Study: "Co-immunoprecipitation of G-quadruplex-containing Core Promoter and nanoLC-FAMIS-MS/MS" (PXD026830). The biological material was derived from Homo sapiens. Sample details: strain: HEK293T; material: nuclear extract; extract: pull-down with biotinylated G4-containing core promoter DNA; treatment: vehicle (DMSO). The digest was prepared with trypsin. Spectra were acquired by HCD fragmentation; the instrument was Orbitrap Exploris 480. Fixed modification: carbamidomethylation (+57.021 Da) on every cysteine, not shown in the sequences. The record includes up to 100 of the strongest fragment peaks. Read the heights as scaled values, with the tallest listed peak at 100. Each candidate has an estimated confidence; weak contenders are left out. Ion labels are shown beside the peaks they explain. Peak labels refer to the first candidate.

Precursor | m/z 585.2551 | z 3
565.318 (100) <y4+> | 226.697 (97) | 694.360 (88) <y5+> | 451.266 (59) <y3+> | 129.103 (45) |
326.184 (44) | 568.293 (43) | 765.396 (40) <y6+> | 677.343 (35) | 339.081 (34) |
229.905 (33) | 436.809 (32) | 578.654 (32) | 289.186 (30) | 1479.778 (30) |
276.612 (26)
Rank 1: NEEKEEDDAENYRL
Est. probability: 90%
PTMs: none
Theoretical neutral mass: 1752.7439 Da
Precursor mass error: -0.2 ppm
Explained intensity: 37%
Bonds covered: 4 of 13
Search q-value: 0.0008
From protein: Dimethyladenosine transferase 1, mitochondrial (TFB1M, Q8WVM0)
Measured neutral mass: 1752.743 Da
Stretches of unproven order: N1-D8, Y12-L14